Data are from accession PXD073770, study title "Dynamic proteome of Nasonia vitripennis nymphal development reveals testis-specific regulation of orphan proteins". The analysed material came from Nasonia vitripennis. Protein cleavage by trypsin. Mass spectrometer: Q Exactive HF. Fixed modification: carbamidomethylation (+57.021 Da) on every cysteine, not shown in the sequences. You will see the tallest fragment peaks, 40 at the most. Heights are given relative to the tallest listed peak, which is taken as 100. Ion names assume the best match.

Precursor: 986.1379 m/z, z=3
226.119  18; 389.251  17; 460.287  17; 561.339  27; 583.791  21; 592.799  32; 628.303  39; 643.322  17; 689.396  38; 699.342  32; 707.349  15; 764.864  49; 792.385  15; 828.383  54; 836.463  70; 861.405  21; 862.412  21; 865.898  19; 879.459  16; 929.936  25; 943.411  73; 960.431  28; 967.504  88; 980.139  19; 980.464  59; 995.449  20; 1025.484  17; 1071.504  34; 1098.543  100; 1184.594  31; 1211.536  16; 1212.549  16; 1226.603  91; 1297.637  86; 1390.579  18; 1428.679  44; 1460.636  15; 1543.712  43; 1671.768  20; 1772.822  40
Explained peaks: 389.25 = y(3) +TLR | 460.29 = y(4) +A | 561.34 = y(5) +T | 689.40 = y(6) +Q | 836.46 = y(7) +F | 967.50 = y(8) +M | 1098.54 = y(9) +M | 1226.60 = y(10) +Q | 1297.64 = y(11) +A | 1428.68 = y(12) +M | 1543.71 = y(13) +D | 1671.77 = y(14) +Q | 1772.82 = y(15) +T | 628.30 = b(5) | 699.34 = b(6) +A | 828.38 = b(7) +E | 943.41 = b(8) +D | 1071.50 = b(9) +K | 1184.59 = b(10) +I | 592.80 = b(10)++ | 643.32 = b(11)++ +T | 707.35 = b(12)++ +Q | 764.86 = b(13)++ +D | 865.90 = b(15)++ +MA | 929.94 = b(16)++ +Q | 995.45 = b(17)++ +M | 583.79 = b(10)-H2O++ | 980.14 = precursor-H2O+++ | 980.46 = precursor-NH3+++
Candidate sequences:
1. RVEQDAEDKITQDMAQMMFQTATLR (99%)
Calculated mass: 2955.3889 Da
Mass error: +1.0 ppm
Share of listed intensity explained: 86%
Backbone bonds with an ion: 18 of 24
From protein: Heat shock protein 83 (100114164, A0A7M7G1R4)
Location: 701-725
Protein's organism: Nasonia vitripennis
Observed mass: 2955.392 Da